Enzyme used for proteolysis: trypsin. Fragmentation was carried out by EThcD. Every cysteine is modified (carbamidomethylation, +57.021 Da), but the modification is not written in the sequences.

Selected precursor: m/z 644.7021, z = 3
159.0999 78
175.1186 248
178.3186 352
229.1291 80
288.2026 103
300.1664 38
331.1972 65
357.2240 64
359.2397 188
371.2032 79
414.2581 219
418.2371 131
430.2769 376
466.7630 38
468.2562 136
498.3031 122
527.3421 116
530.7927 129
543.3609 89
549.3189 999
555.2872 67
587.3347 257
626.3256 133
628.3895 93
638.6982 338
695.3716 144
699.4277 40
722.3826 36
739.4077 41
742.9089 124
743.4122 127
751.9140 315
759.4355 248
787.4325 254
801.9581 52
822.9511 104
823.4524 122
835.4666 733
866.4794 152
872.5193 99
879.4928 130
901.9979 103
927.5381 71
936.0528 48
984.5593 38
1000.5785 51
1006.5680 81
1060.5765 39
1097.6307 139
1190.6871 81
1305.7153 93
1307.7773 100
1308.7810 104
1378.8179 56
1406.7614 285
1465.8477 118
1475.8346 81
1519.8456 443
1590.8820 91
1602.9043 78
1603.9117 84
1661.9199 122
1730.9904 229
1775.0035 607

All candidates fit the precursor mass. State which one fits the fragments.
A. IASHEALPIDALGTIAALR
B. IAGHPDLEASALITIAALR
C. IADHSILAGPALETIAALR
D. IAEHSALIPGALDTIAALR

Option D.

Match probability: 0.99
Peaks accounted for:
m/z 159.0999: z(1)
m/z 175.1186: y(1)
m/z 288.2026: y(2)
m/z 331.1972: c(3)
m/z 359.2397: y(3)
m/z 414.2581: z(4)
m/z 418.2371: b(8)++
m/z 430.2769: y(4)
m/z 466.7630: b(9)++
m/z 468.2562: c(4)
m/z 527.3421: z(5)
m/z 530.7927: b(11)++
m/z 543.3609: y(5)
m/z 549.3189: y(11)++
m/z 555.2872: c(5)
m/z 587.3347: b(12)++
m/z 626.3256: c(6)
m/z 628.3895: z(6)
m/z 638.6982: parent-H2O+++
m/z 695.3716: b(14)++
m/z 722.3826: b(7)
m/z 739.4077: c(7)
m/z 742.9089: b(15)-H2O++
m/z 743.4122: z(7)
m/z 751.9140: b(15)++
m/z 759.4355: y(7)
m/z 787.4325: b(16)++
m/z 801.9581: z(16)++
m/z 822.9511: b(17)++
m/z 823.4524: b(17)++ isotope
m/z 835.4666: b(8)
m/z 866.4794: z(17)++
m/z 872.5193: y(8)
m/z 879.4928: b(18)++
m/z 901.9979: z(18)++
m/z 927.5381: z(9)
m/z 984.5593: z(10)
m/z 1000.5785: y(10)
m/z 1006.5680: c(10)
m/z 1060.5765: b(11)
m/z 1097.6307: y(11)
m/z 1190.6871: c(12)
m/z 1305.7153: c(13)
m/z 1307.7773: z(13)
m/z 1308.7810: z(13)+H
m/z 1378.8179: z(14)
m/z 1406.7614: c(14)
m/z 1465.8477: z(15)
m/z 1519.8456: c(15)
m/z 1590.8820: c(16)
m/z 1602.9043: z(16)
m/z 1603.9117: z(16)+H
m/z 1661.9199: c(17)
m/z 1775.0035: c(18)